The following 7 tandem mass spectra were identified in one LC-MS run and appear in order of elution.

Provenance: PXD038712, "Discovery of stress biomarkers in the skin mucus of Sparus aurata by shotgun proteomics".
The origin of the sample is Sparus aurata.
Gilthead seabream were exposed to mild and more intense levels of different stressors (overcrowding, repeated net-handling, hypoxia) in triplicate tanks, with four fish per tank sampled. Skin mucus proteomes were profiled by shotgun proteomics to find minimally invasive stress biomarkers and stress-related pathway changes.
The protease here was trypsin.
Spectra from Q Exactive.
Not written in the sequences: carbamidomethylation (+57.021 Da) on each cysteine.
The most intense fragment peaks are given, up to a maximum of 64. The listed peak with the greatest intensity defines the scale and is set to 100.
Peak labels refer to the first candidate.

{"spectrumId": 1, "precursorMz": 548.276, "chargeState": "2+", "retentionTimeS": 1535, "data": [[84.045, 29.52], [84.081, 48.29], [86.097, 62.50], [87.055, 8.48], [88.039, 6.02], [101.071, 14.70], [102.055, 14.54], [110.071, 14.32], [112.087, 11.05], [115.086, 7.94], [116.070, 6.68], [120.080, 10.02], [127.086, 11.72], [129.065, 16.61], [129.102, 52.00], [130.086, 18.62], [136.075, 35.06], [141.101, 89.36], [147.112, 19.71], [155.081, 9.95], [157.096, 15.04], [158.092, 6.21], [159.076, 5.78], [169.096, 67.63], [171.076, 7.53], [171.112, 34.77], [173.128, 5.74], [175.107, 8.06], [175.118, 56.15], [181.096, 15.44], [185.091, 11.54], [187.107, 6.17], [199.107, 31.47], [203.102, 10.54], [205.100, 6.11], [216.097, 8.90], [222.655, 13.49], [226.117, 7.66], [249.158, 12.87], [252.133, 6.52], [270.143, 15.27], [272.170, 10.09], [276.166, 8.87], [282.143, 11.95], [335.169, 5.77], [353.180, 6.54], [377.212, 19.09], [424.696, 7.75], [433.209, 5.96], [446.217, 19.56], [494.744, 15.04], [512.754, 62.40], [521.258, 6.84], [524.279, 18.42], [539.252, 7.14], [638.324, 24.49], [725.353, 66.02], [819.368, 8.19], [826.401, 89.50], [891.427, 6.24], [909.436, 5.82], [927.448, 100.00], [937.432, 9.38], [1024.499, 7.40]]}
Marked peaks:
ion	m/z
y1	175.118
y2	276.166
y3	377.212
y4	524.279
y5	638.324
y6	725.353
y7	826.401
y8	927.448
y9	1024.499
y9++	512.754
b2	169.096
b3	270.143
y1-NH3	158.092
y8-H2O	909.436
b3-H2O	252.133
b4-H2O	353.180
a2	141.101
PT-CO internal	171.112
TT-CO internal	175.107
PT-H2O internal	181.096
TT-H2O internal	185.091
PT internal	199.107
TT internal	203.102
Imm-N	87.055
Imm-R-NH3	112.087
Imm-F	120.080
Rank 1: APTTSNFTTR
Probability correct: 0.99
Modified residues: none
Molecular formula: C46H74N14O17
Order taken from the database: none

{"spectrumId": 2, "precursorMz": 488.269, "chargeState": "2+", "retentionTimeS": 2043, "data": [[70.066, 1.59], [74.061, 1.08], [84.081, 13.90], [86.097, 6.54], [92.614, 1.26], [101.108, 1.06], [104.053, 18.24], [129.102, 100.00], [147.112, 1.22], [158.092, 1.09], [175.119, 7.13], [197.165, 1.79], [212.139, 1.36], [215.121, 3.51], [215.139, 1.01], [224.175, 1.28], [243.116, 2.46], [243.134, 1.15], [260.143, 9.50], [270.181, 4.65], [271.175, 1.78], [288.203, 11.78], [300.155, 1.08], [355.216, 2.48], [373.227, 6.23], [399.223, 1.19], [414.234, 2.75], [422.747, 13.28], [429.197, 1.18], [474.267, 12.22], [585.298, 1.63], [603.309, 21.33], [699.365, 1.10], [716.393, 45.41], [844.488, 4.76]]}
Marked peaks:
ion	m/z
y1	175.119
y2	288.203
y4	474.267
y5	603.309
y6	716.393
y7	844.488
y7++	422.747
b2	260.143
b3	373.227
y1-NH3	158.092
y2-NH3	271.175
y5-H2O	585.298
y6-NH3	699.365
y7-NH3++	414.234
b2-NH3	243.116
b3-H2O	355.216
LE-CO internal	215.139
LE internal	243.134
LEG internal	300.155
LEGE internal	429.197
Imm-K-NH3	84.081
Imm-L/I	86.097
Imm-K	101.108
Imm-M	104.053
Rank 1: MKLEGELR
Probability correct: 0.99
Modified residues: none
Molecular formula: C41H74N12O13S
Order taken from the database: G5-E6

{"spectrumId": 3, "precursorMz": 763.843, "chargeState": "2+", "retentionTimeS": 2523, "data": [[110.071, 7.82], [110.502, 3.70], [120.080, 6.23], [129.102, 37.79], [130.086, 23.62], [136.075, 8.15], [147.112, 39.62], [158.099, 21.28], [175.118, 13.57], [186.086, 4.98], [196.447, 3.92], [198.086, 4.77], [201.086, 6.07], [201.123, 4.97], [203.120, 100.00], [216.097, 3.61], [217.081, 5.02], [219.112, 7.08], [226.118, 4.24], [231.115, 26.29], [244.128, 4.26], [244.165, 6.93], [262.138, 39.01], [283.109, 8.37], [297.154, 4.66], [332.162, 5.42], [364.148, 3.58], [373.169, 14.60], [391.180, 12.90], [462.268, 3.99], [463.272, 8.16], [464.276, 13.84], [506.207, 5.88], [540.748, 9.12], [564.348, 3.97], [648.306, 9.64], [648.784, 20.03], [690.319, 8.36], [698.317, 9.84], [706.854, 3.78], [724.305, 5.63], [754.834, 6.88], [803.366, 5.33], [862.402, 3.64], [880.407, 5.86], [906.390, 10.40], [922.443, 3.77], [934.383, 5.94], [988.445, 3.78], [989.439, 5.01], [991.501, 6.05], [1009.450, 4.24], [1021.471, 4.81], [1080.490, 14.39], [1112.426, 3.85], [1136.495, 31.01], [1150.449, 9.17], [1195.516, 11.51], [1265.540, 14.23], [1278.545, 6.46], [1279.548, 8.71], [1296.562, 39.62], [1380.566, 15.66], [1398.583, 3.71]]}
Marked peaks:
ion	m/z
y1	147.112
y2	262.138
y3	391.180
y4	506.207
y6	724.305
y7	880.407
y8	1009.450
y9	1080.490
y9++	540.748
y10	1195.516
y11	1296.562
y11++	648.784
y12++	698.317
b2	231.115
b3	332.162
b7	803.366
b9	1021.471
b10	1136.495
b11	1265.540
b12	1380.566
y1-H2O	129.102
y1-NH3	130.086
y2-H2O	244.128
y3-H2O	373.169
y7-H2O	862.402
y11-H2O	1278.545
y11-NH3	1279.548
a2	203.120
parent-H2O++	754.834
AE internal	201.086
VT internal	201.123
TD internal	217.081
FA internal	219.112
Imm-F	120.080
Rank 1: MVTDAERFADEDK
Probability correct: 0.99
Modified residues: none
Molecular formula: C63H99N17O25S
Order taken from the database: F8-A9

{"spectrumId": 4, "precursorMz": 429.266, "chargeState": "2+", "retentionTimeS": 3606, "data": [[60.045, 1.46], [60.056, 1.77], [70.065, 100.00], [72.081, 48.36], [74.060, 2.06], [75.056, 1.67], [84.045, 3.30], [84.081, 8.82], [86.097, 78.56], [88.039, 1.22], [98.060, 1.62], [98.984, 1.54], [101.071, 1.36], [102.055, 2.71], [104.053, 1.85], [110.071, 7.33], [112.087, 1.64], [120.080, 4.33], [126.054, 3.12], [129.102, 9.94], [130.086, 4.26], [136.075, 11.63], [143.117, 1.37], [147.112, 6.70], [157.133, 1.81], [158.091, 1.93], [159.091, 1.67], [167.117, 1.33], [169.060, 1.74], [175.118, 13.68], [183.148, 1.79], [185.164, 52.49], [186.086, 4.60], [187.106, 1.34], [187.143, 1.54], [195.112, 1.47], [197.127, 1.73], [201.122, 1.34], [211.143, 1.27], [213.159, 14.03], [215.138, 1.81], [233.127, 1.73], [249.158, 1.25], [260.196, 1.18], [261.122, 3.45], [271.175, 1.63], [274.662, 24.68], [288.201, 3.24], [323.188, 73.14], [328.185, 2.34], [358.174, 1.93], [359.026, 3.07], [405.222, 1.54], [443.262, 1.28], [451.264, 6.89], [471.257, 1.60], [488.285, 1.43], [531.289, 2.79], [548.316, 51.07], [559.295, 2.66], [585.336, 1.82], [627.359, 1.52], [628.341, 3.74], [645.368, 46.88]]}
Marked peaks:
ion	m/z
y1	175.118
y2	288.201
y3	451.264
y4	548.316
y4++	274.662
y5	645.368
y5++	323.188
b2	213.159
y1-NH3	158.091
y2-NH3	271.175
y4-NH3	531.289
y5-NH3	628.341
a2	185.164
PP-CO internal	167.117
LP-CO internal	183.148
PP internal	195.112
LP internal	211.143
PY-CO internal	233.127
PY internal	261.122
PPY internal	358.174
LPPY internal	471.257
Imm-P	70.065
Imm-V	72.081
Imm-L/I	86.097
Imm-R-NH3	112.087
Imm-Y	136.075
Rank 1: VLPPYIR
Probability correct: 0.98
Modified residues: none
Molecular formula: C42H68N10O9
Order taken from the database: V1-L2

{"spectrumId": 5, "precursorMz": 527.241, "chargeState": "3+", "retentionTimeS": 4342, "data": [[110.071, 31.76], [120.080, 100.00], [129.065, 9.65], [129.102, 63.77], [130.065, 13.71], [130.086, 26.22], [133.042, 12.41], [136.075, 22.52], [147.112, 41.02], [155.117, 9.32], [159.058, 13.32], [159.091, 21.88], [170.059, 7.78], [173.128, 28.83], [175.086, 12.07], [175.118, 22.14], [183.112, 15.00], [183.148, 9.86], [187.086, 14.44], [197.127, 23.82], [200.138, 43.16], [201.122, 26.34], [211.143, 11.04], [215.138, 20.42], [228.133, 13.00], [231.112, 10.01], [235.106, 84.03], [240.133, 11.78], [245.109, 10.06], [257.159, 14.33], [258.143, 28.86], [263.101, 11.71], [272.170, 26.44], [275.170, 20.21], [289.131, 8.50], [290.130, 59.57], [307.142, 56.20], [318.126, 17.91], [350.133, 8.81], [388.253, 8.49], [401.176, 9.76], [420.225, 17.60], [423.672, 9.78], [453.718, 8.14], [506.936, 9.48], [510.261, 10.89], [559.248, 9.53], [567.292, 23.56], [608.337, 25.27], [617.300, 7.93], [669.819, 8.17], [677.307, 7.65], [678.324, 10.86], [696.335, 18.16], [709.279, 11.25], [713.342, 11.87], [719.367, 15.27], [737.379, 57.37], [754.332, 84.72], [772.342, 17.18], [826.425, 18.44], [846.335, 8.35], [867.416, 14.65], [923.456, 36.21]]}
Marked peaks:
ion	m/z
y1	147.112
y2	275.170
y6	709.279
y7	846.335
y7++	423.672
y10++	559.248
b2	263.101
y1-H2O	129.102
y1-NH3	130.086
y2-H2O	257.159
y2-NH3	258.143
y3-NH3++	187.086
a2	235.106
Imm-H	110.071
Imm-F	120.080
Rank 1: DFTVSALHGDM[Oxidation]DQK
Probability correct: 0.90
Modified residues: oxidation on M11
Molecular formula: C66H102N18O25S
Order taken from the database: D1-F2, T3-V4, S5-L7, G9-D12

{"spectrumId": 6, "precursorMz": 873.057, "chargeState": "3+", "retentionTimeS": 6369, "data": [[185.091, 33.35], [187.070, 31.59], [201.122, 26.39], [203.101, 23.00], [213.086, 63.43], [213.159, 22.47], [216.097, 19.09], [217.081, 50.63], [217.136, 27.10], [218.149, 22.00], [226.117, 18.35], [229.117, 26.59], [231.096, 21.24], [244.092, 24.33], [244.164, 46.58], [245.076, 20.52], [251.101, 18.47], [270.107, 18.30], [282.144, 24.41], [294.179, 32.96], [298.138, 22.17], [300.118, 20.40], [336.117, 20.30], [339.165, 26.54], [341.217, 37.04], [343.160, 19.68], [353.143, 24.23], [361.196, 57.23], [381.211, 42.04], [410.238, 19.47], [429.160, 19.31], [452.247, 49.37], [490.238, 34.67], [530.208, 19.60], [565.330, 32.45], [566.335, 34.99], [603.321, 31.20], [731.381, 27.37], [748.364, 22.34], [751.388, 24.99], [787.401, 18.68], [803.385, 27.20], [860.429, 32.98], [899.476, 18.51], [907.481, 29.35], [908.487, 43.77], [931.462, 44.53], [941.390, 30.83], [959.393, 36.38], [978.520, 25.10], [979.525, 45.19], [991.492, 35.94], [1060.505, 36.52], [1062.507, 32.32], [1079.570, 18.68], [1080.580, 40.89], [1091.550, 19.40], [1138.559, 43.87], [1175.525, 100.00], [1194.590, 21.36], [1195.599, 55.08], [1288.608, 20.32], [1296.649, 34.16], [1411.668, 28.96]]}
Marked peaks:
ion	m/z
y2	361.196
y3	490.238
y4	603.321
y5	731.381
y6	860.429
y7	931.462
y8	1060.505
y9	1175.525
y10	1288.608
b10	959.393
b10-H2O	941.390
PDG internal	270.107
SEPD internal	429.160
Rank 1: QAGAGQTESEPDGTIDEAEQLEWR
Probability correct: 0.90
Modified residues: none
Molecular formula: C108H165N31O45
Order taken from the database: Q1-E10, P11-T14, W23-R24

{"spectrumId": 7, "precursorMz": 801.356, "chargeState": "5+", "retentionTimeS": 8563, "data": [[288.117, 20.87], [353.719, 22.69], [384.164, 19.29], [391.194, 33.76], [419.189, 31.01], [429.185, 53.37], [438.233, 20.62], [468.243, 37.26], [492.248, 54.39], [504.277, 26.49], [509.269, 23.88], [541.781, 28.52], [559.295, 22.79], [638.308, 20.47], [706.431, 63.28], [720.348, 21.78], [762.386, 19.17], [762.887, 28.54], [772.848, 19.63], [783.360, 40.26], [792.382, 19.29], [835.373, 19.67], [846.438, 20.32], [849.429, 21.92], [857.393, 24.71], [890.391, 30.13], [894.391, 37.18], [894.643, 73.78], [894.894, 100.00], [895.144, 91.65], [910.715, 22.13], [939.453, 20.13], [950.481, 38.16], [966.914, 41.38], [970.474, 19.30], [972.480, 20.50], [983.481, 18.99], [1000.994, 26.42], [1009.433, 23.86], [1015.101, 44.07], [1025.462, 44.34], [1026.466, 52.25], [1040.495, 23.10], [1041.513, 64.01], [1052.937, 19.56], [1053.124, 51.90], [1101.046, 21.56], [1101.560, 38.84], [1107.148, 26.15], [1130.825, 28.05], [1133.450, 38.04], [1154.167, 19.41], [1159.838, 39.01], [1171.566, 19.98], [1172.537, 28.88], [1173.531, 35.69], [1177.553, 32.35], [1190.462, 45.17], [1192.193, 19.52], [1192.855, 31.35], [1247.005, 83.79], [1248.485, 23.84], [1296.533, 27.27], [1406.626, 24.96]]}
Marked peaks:
ion	m/z
y4	468.243
y6	783.360
y8	939.453
y9	1040.495
y10	1177.553
y13	1406.626
y18++	966.914
y20++	1052.937
y22++	1190.462
y23++	1247.005
y24++	1296.533
y28+++	1015.101
y30+++	1107.148
y31+++	1130.825
y32+++	1159.838
y33+++	1192.193
b4	429.185
PSAY internal	419.189
Rank 1: NGAWPSAYLSVQHVIDCGDAGTCHGGDHTGVWEYASK
Probability correct: 0.90
Modified residues: only the fixed ones
Molecular formula: C173H248N50O57S2
Order taken from the database: N1-W4, Y8-L9, S10-H13, D16-C17, G18-D19, A20-H24, G25-D27, G30-V31, W32-E33, Y34-K37